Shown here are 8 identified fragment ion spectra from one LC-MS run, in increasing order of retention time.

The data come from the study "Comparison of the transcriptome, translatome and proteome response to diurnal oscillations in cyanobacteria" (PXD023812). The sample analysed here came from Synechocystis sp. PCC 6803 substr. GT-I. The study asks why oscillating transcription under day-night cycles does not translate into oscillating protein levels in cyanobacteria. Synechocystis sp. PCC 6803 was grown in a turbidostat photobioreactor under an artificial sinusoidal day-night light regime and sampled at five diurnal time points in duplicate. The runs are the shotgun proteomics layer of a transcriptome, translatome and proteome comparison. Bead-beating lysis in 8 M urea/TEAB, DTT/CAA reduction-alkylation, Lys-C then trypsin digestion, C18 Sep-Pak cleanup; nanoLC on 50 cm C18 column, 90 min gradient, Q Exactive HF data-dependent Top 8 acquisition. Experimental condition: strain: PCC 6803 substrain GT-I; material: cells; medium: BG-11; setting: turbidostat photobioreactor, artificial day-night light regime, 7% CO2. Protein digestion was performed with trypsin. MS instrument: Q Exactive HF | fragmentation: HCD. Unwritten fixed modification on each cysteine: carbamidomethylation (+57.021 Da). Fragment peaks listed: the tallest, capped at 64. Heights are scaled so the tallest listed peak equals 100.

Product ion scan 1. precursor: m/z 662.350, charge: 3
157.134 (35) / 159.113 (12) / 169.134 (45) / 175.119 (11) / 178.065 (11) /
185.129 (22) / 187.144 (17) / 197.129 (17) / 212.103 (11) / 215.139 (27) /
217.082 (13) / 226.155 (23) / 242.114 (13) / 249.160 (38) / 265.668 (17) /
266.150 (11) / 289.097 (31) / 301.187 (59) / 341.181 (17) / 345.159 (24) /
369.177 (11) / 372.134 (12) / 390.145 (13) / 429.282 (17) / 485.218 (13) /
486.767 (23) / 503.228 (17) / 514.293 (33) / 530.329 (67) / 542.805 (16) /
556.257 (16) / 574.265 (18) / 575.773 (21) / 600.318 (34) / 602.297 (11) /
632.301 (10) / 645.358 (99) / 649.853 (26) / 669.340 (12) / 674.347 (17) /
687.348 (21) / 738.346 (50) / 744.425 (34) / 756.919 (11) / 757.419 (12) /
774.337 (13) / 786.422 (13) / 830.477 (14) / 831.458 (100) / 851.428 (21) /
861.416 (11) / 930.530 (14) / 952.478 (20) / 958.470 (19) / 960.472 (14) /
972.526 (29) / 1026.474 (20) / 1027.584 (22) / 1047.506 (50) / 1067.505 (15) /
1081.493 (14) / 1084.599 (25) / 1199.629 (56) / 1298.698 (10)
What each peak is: 301.187 y3 +PKG, 429.282 y4 +K, 530.329 y5 +T, 265.668 y5++, 645.358 y6 +N[+0.9840], 744.425 y7 +V, 831.458 y8 +S, 930.530 y9 +V, 1027.584 y10 +P, 514.293 y10++, 1084.599 y11 +G, 542.805 y11++, 1199.629 y12 +N[+0.9840], 600.318 y12++, 1298.698 y13 +V, 649.853 y13++, 756.919 y15++ +TL, 185.129 b2 +LA, 345.159 b3 +C, 574.265 b5 +QT, 687.348 b6 +L, 786.422 b7 +V, 958.470 b9 +N[+0.9840]G, 556.257 b5-H2O, 669.340 b6-H2O, 157.134 a2, 169.134 PV-CO internal, 187.144 TL-CO internal, 197.129 PV internal, 215.139 TL internal, 217.082 N[+0.9840]T internal, 226.155 KP internal, 289.097 CQ internal, 341.181 GPVS internal, 369.177 VN[+0.9840]GP internal, 372.134 CQT-H2O internal, 390.145 CQT internal, 503.228 CQTL internal, 757.419 y15++ M+1
Top candidate: LACQTLVN[+0.9840]GPVSVN[+0.9840]TKPKG - 99%
Species: Synechocystis sp.

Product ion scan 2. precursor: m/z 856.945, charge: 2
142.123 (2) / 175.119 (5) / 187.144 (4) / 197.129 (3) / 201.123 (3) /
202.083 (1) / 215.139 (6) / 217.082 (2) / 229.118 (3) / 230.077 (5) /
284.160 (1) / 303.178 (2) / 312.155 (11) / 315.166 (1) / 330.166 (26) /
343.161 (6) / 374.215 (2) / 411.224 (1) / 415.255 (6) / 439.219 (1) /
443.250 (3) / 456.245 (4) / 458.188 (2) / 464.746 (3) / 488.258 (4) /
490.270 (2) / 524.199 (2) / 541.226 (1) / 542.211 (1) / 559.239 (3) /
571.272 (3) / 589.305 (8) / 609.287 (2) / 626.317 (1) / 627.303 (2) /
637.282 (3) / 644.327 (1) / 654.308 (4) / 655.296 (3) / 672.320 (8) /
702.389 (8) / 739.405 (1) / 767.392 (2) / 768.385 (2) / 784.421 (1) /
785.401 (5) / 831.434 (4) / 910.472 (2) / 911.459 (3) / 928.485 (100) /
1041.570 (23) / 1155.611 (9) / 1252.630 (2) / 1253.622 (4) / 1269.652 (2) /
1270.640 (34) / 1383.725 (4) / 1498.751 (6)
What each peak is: 175.119 y1 +R, 303.178 y2 +Q, 374.215 y3 +A, 488.258 y4 +N, 589.305 y5 +T, 702.389 y6 +L, 831.434 y7 +E, 928.485 y8 +P, 464.746 y8++, 1041.570 y9 +L, 1155.611 y10 +N, 1270.640 y11 +N[+0.9840], 1383.725 y12 +L, 1498.751 y13 +D, 215.139 b2 +IT, 330.166 b3 +D, 443.250 b4 +L, 672.320 b6 +N[+0.9840]N, 785.401 b7 +L, 910.472 y8-H2O, 911.459 y8-NH3, 1252.630 y11-H2O, 1253.622 y11-NH3, 197.129 b2-H2O, 312.155 b3-H2O, 654.308 b6-H2O, 655.296 b6-NH3, 767.392 b7-H2O, 768.385 b7-NH3, 187.144 a2, 415.255 a4, 644.327 a6, 201.123 DL-CO internal, 202.083 N[+0.9840]N-CO internal, 217.082 TD internal, 229.118 DL internal, 230.077 N[+0.9840]N internal, 343.161 LN[+0.9840]N internal, 456.245 LN[+0.9840]NL internal, 458.188 DLN[+0.9840]N internal, 626.317 PELTNA internal
Top candidate: ITDLN[+0.9840]NLPELTNAQR - 98%
Species: Synechocystis sp.

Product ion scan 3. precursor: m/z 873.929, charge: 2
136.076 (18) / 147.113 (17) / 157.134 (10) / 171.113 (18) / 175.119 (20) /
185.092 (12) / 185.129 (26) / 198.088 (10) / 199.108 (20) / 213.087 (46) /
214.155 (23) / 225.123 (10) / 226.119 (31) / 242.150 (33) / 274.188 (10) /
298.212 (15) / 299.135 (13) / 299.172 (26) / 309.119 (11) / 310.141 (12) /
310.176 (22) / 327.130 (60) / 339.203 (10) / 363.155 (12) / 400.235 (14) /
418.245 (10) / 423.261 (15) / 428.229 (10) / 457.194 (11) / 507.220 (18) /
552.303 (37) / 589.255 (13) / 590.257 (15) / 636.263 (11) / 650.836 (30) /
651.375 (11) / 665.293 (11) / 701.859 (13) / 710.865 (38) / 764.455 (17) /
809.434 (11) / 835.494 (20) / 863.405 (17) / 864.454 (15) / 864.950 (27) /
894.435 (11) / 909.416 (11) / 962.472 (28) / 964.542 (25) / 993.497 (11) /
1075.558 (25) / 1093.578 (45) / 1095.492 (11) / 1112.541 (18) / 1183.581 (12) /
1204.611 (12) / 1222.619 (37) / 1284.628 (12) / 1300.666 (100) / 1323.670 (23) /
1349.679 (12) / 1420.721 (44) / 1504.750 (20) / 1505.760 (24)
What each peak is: 147.113 y1 +K, 310.176 y2 +Y, 423.261 y3 +L, 552.303 y4 +E, 651.375 y5 +V, 764.455 y6 +L, 835.494 y7 +A, 964.542 y8 +E, 1093.578 y9 +E, 1222.619 y10 +E, 1323.670 y11 +T, 1420.721 y12 +P, 710.865 y12++, 213.087 b2 +[+26.0157]-EG, 327.130 b3 +N, 1075.558 y9-H2O, 1204.611 y10-H2O, 701.859 y12-H2O++, 309.119 b3-H2O, 507.220 b5-H2O, 636.263 b6-H2O, 185.092 a2, 299.135 a3, 157.134 AL-CO internal, 171.113 PT-CO internal, 185.129 AL internal, 199.108 PT internal, 457.194 PTEE internal, 136.076 immonium Y
Top candidate: [+26.0157]-EGNPTEEEALVELYK - 90%
Species: Synechocystis sp.

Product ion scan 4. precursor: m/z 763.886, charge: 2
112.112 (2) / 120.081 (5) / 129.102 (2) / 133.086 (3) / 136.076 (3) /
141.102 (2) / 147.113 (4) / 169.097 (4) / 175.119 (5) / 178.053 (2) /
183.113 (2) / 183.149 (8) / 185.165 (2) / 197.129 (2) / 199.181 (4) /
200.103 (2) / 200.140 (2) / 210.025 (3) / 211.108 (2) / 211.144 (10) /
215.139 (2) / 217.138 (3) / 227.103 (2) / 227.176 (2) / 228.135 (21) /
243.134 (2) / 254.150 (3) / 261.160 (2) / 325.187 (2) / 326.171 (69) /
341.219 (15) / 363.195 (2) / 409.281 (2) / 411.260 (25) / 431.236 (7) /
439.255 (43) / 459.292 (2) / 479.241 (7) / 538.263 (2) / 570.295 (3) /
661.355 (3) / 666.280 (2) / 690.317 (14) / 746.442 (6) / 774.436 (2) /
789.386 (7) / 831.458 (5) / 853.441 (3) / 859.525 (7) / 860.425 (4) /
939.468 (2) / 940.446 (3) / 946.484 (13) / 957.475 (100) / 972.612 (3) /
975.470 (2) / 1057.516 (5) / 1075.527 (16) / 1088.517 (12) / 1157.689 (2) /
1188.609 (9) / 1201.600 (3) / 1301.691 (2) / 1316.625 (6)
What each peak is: 175.119 y1 +R, 431.236 y3 +QQ, 690.317 y6 +GSD, 789.386 y7 +V, 860.425 y8 +A, 957.475 y9 +P, 479.241 y9++, 1088.517 y10 +M, 1201.600 y11 +L, 1316.625 y12 +D, 211.144 b2 +[+26.0157]-IA, 326.171 b3 +D, 439.255 b4 +L, 570.295 b5 +M, 939.468 y9-H2O, 940.446 y9-NH3, 112.112 a1, 183.149 a2, 411.260 a4, 141.102 PA-CO internal, 169.097 PA internal, 228.135 AVG internal, 325.187 PAVG internal
Top candidate: [+26.0157]-IADLMPAVGSDQQR - 90%
Species: Synechocystis sp.

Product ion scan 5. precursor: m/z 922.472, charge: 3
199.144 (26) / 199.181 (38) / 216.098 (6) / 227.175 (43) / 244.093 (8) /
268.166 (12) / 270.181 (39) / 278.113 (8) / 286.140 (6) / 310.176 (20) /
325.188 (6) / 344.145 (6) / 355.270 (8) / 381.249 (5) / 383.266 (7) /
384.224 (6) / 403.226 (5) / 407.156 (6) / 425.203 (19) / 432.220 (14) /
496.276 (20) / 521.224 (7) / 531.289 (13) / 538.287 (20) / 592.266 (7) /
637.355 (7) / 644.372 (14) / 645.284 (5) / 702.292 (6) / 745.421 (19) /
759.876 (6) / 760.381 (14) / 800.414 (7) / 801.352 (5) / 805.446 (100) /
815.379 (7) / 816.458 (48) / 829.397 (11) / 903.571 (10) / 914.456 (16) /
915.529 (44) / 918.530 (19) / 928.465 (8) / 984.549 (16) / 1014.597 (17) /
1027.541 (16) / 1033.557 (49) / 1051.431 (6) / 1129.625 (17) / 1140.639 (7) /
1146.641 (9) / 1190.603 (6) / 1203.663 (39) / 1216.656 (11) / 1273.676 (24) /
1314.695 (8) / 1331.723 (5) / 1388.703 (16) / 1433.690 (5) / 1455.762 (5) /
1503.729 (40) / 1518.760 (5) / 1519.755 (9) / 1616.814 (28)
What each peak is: 310.176 y2 +YK, 425.203 y3 +D, 538.287 y4 +I, 637.355 y5 +V, 805.446 y7 +PA, 403.226 y7++, 918.530 y8 +I, 1033.557 y9 +D, 1146.641 y10 +I, 1203.663 y11 +G, 1331.723 y12 +Q, 199.144 b2 +VV, 270.181 b3 +A, 383.266 b4 +I, 800.414 b8, 914.456 b10 +GG, 1027.541 b11 +I, 1190.603 b12 +Y, 1433.690 b14 +NE, 1314.695 y12-NH3, 355.270 a4, 216.098 SQ internal, 244.093 NE internal, 268.166 PAV internal, 278.113 YN internal, 286.140 GID internal, 381.249 IPAV internal, 407.156 YNE internal, 496.276 PAVID internal
Top candidate: VVAISDSQGGIYNEQGIDIPAVIDYK picked at isotope +1 - 98%
Species: Synechocystis sp.

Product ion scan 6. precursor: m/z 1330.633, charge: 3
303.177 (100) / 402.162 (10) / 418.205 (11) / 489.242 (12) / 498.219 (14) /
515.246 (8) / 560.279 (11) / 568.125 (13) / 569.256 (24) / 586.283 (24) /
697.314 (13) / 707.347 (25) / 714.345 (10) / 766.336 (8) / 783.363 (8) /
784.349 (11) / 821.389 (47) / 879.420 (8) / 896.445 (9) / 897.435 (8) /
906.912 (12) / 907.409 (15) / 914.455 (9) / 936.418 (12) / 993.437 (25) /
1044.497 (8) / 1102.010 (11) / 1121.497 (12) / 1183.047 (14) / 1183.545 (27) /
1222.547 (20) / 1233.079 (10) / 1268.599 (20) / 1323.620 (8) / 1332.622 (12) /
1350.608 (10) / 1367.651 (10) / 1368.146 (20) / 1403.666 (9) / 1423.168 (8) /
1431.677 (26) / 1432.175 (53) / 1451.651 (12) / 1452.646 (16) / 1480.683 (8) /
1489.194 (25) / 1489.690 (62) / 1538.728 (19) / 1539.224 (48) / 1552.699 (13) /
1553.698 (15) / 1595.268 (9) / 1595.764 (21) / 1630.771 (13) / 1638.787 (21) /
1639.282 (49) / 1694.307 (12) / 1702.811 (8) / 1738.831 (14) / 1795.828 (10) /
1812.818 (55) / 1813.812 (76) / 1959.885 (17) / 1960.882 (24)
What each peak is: 303.177 y2 +QR, 418.205 y3 +D, 489.242 y4 +A, 560.279 y5 +A, 707.347 y6 +F, 821.389 y7 +N, 936.418 y8 +N[+0.9840], 993.437 y9 +G, 1121.497 y10 +Q, 1222.547 y11 +T, 1350.608 y12 +Q, 1451.651 y13 +T, 1552.699 y14 +T, 1812.818 y16 +PY, 906.912 y16++, 1959.885 y17 +F, 1044.497 y18++ +K, 1102.010 y19++ +N[+0.9840], 1183.545 y20++ +Y, 1233.079 y21++ +V, 1268.599 y22++ +A, 1332.622 y23++ +Q, 1368.146 y24++ +A, 1403.666 y25++ +A, 1432.175 y26++ +G, 1489.194 y27++ +N, 1538.728 y28++ +V, 1595.268 y29++ +L, 1638.787 y30++ +S, 1702.811 y31++ +Q, 515.246 b5, 586.283 b6 +A, 714.345 b7 +Q, 914.455 b9 +SL, 1323.620 y23-H2O++, 1423.168 y26-H2O++, 1480.683 y27-NH3++, 1694.307 y31-NH3++, 498.219 b5-NH3, 569.256 b6-NH3, 697.314 b7-NH3, 783.363 b8-H2O, 784.349 b8-NH3, 896.445 b9-H2O, 897.435 b9-NH3, 402.162 TDNA internal, 907.409 y16++ M+1, 1452.646 y13 M+1, 1489.690 y27++ M+1, 1539.224 y28++ M+1, 1553.698 y14 M+1, 1595.764 y29++ M+1, 1639.282 y30++ M+1, 1813.812 y16 M+1, 1960.882 y17 M+1
Top candidate: ALTDNAQSLVNGAAQAVYN[+0.9840]KFPYTTQTQGN[+0.9840]NFAADQR - 95%
Species: Synechocystis sp.

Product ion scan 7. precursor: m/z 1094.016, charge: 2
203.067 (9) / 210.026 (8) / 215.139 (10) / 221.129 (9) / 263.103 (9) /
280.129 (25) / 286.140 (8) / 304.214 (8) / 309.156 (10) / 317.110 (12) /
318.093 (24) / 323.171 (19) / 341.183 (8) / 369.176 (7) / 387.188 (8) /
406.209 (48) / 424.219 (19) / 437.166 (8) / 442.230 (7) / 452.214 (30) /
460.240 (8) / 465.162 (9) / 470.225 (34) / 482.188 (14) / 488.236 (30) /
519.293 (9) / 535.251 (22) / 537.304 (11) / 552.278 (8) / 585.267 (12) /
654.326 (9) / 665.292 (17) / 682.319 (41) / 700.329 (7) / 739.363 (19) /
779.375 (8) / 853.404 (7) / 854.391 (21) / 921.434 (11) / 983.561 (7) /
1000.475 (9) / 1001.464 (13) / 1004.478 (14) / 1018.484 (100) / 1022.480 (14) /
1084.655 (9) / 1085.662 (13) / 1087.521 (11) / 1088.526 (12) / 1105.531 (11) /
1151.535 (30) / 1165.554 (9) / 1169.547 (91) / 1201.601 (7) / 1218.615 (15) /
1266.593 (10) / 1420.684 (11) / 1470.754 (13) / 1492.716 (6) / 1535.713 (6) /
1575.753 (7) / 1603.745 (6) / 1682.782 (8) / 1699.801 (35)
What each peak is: 280.129 y2 +NF, 482.188 y4 +SD, 921.434 y8, 1018.484 y9 +P, 1165.554 y10 +F, 1699.801 y15, 387.188 b4, 488.236 b5 +T, 1022.480 b10, 1169.547 b11 +F, 1266.593 b12 +P, 263.103 y2-NH3, 465.162 y4-NH3, 1000.475 y9-H2O, 1001.464 y9-NH3, 1682.782 y15-NH3, 369.176 b4-H2O, 470.225 b5-H2O, 1004.478 b10-H2O, 1151.535 b11-H2O, 460.240 a5, 203.067 SD internal, 215.139 LT internal, 286.140 N[+0.9840]GL internal, 309.156 PPN internal, 317.110 SDN internal, 323.171 PPQ internal, 406.209 PPPN internal, 424.219 PPQT internal, 535.251 PPPNE internal, 537.304 PPQTI internal, 585.267 PPNEF internal, 682.319 PPPNEF internal
Top candidate: TN[+0.9840]GLTPPPNEFPPQTISDNF - 85%
Species: Synechocystis sp.

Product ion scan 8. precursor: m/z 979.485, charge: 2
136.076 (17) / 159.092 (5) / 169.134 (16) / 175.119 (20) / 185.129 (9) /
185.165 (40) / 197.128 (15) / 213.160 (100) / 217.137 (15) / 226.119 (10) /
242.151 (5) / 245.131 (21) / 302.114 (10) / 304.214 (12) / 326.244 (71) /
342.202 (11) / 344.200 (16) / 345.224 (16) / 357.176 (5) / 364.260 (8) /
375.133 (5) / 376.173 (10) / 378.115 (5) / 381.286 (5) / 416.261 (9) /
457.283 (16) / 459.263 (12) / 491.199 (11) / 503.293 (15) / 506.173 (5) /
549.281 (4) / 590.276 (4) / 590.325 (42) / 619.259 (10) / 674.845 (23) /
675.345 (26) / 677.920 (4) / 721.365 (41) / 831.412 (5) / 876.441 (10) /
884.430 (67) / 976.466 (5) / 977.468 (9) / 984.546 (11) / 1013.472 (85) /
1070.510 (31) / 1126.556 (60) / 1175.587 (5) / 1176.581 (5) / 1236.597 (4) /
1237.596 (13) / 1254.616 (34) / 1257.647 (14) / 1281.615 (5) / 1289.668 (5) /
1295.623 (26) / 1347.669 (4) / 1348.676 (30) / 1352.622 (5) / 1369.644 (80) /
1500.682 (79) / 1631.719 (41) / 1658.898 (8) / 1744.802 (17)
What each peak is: 175.119 y1 +R, 345.224 y3 +GL, 416.261 y4 +A, 503.293 y5 +S, 590.325 y6 +S, 721.365 y7 +M, 884.430 y8 +Y, 1013.472 y9 +E, 1126.556 y10 +L, 1254.616 y11 +Q, 1369.644 y12 +D, 1500.682 y13 +M, 1631.719 y14 +M, 1744.802 y15 +L, 213.160 b2 +LV, 326.244 b3 +L, 457.283 b4 +M, 831.412 b7 +MDQ, 1236.597 b10 +LEY, 1237.596 y11-NH3, 1352.622 y12-NH3, 185.165 a2, 217.137 LM-CO internal, 242.151 QL internal, 245.131 LM internal, 344.200 VLM internal, 357.176 DQL internal, 375.133 MDQ internal, 376.173 LMM internal, 378.115 MMD internal, 491.199 LMMD internal, 506.173 MMDQ internal, 136.076 immonium Y
Top candidate: LVLMMDQLEYMSSAGLR picked at isotope +1 - 99%
Species: Synechocystis sp.